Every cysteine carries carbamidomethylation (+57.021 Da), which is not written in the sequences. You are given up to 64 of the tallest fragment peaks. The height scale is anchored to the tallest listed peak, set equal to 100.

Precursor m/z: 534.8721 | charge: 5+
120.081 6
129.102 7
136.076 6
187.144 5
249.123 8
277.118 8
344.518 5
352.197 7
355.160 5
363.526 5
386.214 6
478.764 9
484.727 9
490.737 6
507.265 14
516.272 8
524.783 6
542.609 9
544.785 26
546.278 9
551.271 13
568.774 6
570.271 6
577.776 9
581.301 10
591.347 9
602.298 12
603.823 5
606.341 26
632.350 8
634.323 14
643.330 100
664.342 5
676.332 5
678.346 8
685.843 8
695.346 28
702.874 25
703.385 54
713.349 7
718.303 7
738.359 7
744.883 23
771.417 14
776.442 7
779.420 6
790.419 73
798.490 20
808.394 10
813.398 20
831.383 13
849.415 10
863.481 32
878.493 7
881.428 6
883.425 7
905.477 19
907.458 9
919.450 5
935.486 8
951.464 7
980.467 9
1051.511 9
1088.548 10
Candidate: LTPEQAEYIHVSVDGPYKPAHYR
How sure: probable, 90%
Competing matches: none in contention
Calculated mass: 2669.3238 Da
Share of listed intensity explained: 36%
Cleavages seen: 10 of 22
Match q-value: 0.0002
Protein match: Adenosylhomocysteinase (PPAR00522_LOCUS1099, A0A7S0UR49)
Neutral mass: 2669.324 Da
Annotation: 136.076 (imm(Y)) | 187.144 (a2) | 344.518 (y8^3+) | 355.160 (PEQ internal) | 363.526 (y9^3+) | 386.214 (y6^2+) | 516.272 (y8^2+) | 542.609 (y14^3+) | 544.785 (y9^2+) | 546.278 (y4) | 602.298 (y10^2+) | 643.330 (y5) | 676.332 (b12-NH3^2+) | 695.346 (y12^2+) | 718.303 (PEQAEY internal) | 744.883 (y13^2+) | 771.417 (y6) | 813.398 (y14^2+) | 1051.511 (y18^2+) | 1088.548 (y9)

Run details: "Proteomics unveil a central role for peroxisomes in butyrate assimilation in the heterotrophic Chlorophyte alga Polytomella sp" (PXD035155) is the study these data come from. The analysed material came from Polytomella sp. SAG 198.80. Conditions of this sample: strain: SAG 198.80; material: cells; medium: HAP medium with acetate (1 gC/L); time: exponential growth phase. Proteins were cut into peptides with trypsin. Analysis was carried out on Q Exactive HF.